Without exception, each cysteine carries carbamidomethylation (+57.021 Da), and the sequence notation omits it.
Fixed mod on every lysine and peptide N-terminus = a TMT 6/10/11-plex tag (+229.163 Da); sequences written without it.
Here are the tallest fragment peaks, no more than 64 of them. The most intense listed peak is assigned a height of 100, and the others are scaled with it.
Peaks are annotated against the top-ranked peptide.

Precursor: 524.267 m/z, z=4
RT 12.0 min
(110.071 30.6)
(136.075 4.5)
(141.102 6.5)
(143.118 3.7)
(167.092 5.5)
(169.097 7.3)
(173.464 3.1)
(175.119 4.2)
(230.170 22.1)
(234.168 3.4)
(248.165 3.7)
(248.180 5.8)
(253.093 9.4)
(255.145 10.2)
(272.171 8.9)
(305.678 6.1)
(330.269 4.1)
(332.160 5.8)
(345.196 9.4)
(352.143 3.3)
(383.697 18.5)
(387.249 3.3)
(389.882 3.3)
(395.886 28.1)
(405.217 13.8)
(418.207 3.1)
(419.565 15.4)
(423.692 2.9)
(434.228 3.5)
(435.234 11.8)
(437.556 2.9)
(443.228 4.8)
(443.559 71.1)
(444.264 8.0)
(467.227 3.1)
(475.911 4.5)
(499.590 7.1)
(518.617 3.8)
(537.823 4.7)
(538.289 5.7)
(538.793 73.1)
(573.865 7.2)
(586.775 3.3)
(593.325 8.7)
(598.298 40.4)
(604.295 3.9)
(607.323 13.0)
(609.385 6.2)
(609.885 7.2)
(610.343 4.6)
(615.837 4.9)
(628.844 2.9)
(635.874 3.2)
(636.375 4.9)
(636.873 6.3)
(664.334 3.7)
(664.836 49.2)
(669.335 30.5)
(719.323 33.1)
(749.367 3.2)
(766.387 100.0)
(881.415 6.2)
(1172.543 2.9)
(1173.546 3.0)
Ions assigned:
mz,ion
110.071,imm. H
136.075,imm. Y
141.102,internal PA-CO
169.097,internal PA
175.119,y1
230.170,tag ion
253.093,internal HD
255.145,y2-NH3
272.171,y2
332.160,internal PAY
345.196,b1
383.697,y6^2
405.217,b6^3
418.207,y3-NH3
435.234,y3
443.559,b7^3
444.264,b2
475.911,b8^3
499.590,b9^3
538.793,b5^2
598.298,y4
604.295,b3
607.323,b6^2
664.836,b7^2
669.335,y5
719.323,b4
749.367,y6-NH3
766.387,y6
881.415,y7
Candidates:
1. DVCDKHDPAYYPR - 0.99
PTMs: only the fixed ones
Share of listed intensity explained: 76%
Bonds covered: 12 of 12
Residues whose order the peaks leave open: none

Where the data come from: The origin of the sample is Thermochaetoides thermophila. Recorded for this sample: strain: CGMCC 3.17990; material: mycelium; medium: CCM medium; time: 3 days growth; temperature: 30, 50 and 55 °C mixed in one TMT set; fraction: 4. Proteolytic enzyme: trypsin. Instrument = Q Exactive Plus; fragmentation = HCD.